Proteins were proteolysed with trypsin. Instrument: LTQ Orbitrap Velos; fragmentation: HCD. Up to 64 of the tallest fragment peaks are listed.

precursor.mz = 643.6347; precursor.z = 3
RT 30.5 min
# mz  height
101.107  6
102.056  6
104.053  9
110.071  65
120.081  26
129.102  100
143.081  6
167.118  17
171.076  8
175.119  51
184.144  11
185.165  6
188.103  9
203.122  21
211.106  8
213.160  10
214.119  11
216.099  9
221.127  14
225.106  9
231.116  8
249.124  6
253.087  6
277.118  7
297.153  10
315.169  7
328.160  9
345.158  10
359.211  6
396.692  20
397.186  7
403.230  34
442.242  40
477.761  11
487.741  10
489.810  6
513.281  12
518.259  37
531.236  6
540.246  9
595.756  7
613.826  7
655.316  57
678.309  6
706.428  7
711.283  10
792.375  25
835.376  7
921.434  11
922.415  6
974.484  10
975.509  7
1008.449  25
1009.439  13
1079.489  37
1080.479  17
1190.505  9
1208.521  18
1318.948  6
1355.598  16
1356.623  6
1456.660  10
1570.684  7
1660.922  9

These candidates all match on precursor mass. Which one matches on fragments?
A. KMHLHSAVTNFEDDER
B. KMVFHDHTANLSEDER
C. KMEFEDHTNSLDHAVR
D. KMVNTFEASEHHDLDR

Which one? D, KMVNTFEASEHHDLDR. Matches (b and y ions) = 2 for A, 4 for B, 2 for C and 17 for D.

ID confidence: very high, 99%
Fragment ions: 110.07 imm H; 655.32 y5; 175.12 y1; 518.26 y4; 1079.49 y9; 403.23 y3; 120.08 imm F; 792.38 y6; 1008.45 y8; 203.12 internal MV-28; 396.69 y6^2; 1208.52 y10; 1355.60 y11; 221.13 internal TF-28; 214.12 internal VN; 345.16 internal MVN; 1456.66 y12; 188.10 internal NT-28; 216.10 internal NT; 540.25 y9^2; 1190.51 y10-18; 328.16 y5^2; 104.05 imm M; 231.12 internal MV; 595.76 y10-18^2; 1570.68 y13; 277.12 internal FE; 835.38 y14^2; 359.21 b3; 102.06 imm E; 249.12 internal TF; 531.24 y9-18^2; 678.31 y11^2; 101.11 a1